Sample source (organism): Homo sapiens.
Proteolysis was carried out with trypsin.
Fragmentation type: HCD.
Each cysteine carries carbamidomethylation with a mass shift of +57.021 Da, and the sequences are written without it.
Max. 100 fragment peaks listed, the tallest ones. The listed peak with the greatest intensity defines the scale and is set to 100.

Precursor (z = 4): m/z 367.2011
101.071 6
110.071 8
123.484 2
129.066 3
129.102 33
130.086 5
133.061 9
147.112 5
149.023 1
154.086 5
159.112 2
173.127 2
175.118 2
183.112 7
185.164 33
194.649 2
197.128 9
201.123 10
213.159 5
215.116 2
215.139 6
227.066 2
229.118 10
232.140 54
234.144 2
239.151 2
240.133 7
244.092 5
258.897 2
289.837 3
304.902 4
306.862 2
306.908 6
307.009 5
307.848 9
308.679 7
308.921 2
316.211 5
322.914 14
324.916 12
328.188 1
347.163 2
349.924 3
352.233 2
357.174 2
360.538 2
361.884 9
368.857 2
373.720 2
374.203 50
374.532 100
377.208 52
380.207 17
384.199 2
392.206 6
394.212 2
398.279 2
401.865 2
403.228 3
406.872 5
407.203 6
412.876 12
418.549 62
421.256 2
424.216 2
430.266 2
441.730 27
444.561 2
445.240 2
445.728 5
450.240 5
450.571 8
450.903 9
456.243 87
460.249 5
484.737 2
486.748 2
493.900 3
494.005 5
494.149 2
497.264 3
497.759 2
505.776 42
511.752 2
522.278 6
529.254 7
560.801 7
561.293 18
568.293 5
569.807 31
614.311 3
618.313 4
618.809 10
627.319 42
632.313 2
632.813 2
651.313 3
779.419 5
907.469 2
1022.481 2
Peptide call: VLDQKEHRLDGR [near certain]
Molecular formula: C61H104N22O20; Calculated mass: 1464.7797 Da; Precursor mass error: -3.0 ppm; Intensity explained: 55%; Bond coverage: 10 of 11; Organism: Homo sapiens; Precursor neutral mass: 1464.775 Da
Ions assigned: y1 at 175.118, y2 at 232.140, y3 at 347.163, y4 at 460.249, y5++ at 308.679, y6++ at 377.208, y7++ at 441.730, y8++ at 505.776, y9++ at 569.807, y9+++ at 380.207, y10++ at 627.319, y10+++ at 418.549, b2 at 213.159, b3 at 328.188, b4 at 456.243, y2-NH3 at 215.116, y8-NH3++ at 497.264, y9-H2O++ at 560.801, y9-NH3++ at 561.293, y10-H2O++ at 618.313, y10-NH3++ at 618.809, a2 at 185.164, int LD-CO at 201.123, int LD at 229.118, int DQ at 244.092, int LDQ at 357.174, int HRLD at 522.278, Imm-Q at 101.071, Imm-H at 110.071